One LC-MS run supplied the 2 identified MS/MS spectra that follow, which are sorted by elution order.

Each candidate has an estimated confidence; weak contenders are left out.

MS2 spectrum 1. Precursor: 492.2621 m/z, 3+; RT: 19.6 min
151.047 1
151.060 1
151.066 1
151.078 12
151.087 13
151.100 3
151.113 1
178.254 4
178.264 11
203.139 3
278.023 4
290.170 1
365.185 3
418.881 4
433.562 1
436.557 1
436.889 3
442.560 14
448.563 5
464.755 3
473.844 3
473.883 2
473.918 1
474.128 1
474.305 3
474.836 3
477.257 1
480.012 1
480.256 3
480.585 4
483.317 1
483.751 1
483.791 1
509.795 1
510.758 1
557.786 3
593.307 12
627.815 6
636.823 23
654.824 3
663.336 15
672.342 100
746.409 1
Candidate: SGRTQAQTRQASAL
P(correct): 0.90
Precursor error: -0.2 ppm | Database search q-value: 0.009
Assignments:
203.14  y2
290.17  y3
746.41  y7
365.19  b7++
557.79  b10++
593.31  b11++
636.82  b12++
672.34  b13++
627.82  b12-H2O++
663.34  b13-H2O++

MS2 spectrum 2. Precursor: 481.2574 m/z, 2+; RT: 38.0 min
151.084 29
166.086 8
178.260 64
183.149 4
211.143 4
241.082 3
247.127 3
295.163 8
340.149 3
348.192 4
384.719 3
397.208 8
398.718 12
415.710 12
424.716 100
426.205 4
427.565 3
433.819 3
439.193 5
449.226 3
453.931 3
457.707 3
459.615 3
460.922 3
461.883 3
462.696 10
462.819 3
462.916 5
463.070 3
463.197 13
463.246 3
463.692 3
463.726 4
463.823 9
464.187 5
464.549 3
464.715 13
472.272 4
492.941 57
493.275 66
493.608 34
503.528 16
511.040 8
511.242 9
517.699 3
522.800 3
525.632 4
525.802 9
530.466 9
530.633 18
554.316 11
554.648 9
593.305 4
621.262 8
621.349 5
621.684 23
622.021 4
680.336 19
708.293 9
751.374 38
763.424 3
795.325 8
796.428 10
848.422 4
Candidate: LPASAREAF
P(correct): 0.85
Precursor error: -2.7 ppm | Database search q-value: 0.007 | Taxon: Homo sapiens
Assignments:
166.09  y1
593.31  y5
680.34  y6
751.37  y7
848.42  y8
424.72  y8++
211.14  b2
796.43  b8
398.72  b8++
415.71  y8-H2O++
183.15  a2

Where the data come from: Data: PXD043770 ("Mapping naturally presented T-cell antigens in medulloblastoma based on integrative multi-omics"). Material from Homo sapiens was analysed. Sample conditions: material: brain tumor tissue; clinical group: medulloblastoma; extract: HLA class I immunoprecipitation (W6/32). The samples were not digested with a protease. Instrument = Orbitrap Fusion Lumos; fragmentation = CID.